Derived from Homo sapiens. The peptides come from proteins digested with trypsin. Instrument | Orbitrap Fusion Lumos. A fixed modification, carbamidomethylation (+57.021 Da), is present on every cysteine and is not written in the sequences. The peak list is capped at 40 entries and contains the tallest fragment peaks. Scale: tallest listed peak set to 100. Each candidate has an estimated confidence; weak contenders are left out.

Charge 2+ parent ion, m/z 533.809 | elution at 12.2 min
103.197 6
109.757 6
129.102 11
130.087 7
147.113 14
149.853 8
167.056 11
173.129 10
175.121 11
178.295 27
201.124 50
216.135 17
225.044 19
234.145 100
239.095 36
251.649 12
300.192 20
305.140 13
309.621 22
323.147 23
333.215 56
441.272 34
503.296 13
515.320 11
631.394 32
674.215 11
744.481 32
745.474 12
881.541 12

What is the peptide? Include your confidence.
1. GQHIKQLSR	99%

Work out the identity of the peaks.
175.121 is y1 | 503.296 is y4 | 631.394 is y5 | 744.481 is y6 | 881.541 is y7 | 441.272 is y7 2+ | 323.147 is b3 | 305.140 is b3-H2O

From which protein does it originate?
Insulin-like growth factor 2 mRNA-binding protein 1 (IGF2BP1, Q9NZI8), residues 425 to 433 (other genes whose proteins hold it: 1).

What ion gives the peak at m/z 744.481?
What appears at m/z 744.481 is y6, namely the last 6 residues (IKQLSR), charge 1+.